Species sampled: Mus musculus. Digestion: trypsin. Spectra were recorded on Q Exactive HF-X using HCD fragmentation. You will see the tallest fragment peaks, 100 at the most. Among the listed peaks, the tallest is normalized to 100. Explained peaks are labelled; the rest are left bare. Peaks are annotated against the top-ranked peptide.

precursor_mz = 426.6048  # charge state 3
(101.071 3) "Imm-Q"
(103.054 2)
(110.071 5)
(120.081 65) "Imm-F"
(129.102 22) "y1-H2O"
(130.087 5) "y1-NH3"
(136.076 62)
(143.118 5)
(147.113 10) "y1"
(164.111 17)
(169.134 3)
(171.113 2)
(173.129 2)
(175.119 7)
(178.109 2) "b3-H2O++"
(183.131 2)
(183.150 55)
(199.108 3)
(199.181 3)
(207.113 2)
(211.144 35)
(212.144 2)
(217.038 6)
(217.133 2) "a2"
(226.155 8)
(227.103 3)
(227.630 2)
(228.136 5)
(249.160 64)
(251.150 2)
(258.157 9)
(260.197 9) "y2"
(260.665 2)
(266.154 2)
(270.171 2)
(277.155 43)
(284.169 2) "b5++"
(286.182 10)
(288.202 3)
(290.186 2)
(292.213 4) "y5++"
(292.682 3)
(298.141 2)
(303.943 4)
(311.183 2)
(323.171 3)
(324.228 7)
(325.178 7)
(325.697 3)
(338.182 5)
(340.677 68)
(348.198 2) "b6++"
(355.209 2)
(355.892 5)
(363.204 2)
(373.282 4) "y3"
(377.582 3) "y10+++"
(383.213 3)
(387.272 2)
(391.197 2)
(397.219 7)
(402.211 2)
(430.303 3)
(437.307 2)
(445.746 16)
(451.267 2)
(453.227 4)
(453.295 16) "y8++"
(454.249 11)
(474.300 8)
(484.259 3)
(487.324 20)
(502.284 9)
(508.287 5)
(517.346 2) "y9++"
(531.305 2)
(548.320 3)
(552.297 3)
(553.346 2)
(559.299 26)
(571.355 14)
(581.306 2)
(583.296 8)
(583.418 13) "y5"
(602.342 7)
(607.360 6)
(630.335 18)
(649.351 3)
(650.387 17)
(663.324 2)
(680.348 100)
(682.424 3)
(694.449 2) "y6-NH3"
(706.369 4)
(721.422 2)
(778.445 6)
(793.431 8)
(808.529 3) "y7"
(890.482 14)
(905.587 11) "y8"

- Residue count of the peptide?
  It has 11 residues.

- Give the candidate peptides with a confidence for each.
  FPKPPQPIILK
Conf.: 0.99
Another precursor seems to contribute: RTPFGAYGGLLK, 3+, precursor 427.24. Ions: b2 (258.16); b3 (355.21); y4 (430.30); y5 (487.32); b5 (559.30); b6 (630.34); y6 (650.39); y7 (721.42); y8 (778.45)